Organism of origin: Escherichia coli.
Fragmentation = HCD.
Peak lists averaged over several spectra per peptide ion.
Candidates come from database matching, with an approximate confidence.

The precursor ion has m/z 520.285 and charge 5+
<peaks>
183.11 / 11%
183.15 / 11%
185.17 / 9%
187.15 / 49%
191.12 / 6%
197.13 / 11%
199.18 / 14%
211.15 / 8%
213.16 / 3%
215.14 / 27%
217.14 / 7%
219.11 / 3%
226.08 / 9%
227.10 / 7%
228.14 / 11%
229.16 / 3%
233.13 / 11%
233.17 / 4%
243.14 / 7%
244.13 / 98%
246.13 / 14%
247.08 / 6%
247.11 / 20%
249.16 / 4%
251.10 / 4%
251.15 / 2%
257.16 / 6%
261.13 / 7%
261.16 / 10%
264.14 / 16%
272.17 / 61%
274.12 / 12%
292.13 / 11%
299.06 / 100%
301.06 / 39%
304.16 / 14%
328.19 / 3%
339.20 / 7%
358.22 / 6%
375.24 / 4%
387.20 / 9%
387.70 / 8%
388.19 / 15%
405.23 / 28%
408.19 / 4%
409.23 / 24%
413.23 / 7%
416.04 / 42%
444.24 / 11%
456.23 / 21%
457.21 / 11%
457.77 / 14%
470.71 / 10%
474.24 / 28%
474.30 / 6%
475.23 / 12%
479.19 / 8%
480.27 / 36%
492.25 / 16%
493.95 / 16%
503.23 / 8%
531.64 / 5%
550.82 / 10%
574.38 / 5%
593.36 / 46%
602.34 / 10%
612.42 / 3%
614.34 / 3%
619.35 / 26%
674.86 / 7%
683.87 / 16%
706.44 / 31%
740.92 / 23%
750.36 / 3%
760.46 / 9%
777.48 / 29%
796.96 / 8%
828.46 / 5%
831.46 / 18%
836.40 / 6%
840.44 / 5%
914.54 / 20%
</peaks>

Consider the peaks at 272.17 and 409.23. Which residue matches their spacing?
Gap: 137.06 | Match: histidine (H) | Residue mass: 137.06

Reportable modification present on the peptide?
No, none.

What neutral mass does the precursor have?
Subtract 1.00728 from the m/z and multiply the result by 5: 2596.389 Da.

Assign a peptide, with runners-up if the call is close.
#1 QYLSIGNQTILEHSVHALLAHPR (secure)

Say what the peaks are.
264.14 [a2]; 272.17 [y2]; 274.12 [b2-H2O]; 292.13 [b2]; 387.20 [b3-H2O]; 409.23 [y3]; 413.23 [y11+++]; 457.77 [y8++]; 474.24 [b4-H2O]; 480.27 [y4]; 492.25 [b4]; 493.95 [y13+++]; 531.64 [y14+++]; 550.82 [y10++]; 593.36 [y5]; 619.35 [y11++]; 674.86 [y12-H2O++]; 683.87 [y12++]; 706.44 [y6]; 777.48 [y7]; 796.96 [y14++]; 914.54 [y8]